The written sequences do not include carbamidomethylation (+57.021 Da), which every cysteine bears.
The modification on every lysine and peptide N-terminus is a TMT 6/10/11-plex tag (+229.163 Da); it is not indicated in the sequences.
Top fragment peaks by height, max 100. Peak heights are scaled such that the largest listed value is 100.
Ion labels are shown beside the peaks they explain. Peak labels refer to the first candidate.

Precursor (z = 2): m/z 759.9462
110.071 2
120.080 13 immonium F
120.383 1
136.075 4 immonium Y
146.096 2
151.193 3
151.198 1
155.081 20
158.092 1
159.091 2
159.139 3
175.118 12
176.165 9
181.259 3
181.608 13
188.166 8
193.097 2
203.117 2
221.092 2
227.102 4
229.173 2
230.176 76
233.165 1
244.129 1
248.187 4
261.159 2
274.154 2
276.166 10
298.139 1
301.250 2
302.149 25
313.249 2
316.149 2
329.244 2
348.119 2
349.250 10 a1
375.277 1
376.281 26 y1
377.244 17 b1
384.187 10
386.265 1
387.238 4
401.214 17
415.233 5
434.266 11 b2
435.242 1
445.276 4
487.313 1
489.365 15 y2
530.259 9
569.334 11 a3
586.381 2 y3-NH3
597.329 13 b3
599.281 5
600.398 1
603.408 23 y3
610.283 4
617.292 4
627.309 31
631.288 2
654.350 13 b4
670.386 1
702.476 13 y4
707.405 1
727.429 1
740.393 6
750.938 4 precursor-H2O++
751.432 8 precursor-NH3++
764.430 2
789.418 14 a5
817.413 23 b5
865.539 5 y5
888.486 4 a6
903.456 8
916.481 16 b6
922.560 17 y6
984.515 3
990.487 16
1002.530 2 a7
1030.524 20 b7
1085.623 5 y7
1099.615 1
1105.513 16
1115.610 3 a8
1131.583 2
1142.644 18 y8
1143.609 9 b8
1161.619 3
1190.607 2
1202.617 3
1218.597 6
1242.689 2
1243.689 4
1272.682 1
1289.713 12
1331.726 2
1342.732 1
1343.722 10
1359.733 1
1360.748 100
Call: FGYGYVNLK (confidence 99%)
Modified residues: only the fixed ones
Molecular formula: C68[13C]8H113N13[15N]2O17
Precursor mass error: +8.6 ppm
Explained intensity: 38%
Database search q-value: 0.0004
Protein match: NADH-quinone oxidoreductase subunit G (nuoG, Q8XCX2)
Protein positions: 268-276
Taxon: Escherichia coli
Precursor neutral mass: 1517.878 Da
Residues the ladder does not order: none

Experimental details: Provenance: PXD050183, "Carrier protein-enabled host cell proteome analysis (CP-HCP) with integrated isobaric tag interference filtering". Sample species: Escherichia coli. Recorded for this sample: strain: DH5-alpha; material: cell lysate digest; medium: LB broth. Proteins were cut into peptides with trypsin. The mass spectrometer used was Orbitrap Fusion, with HCD as the fragmentation method.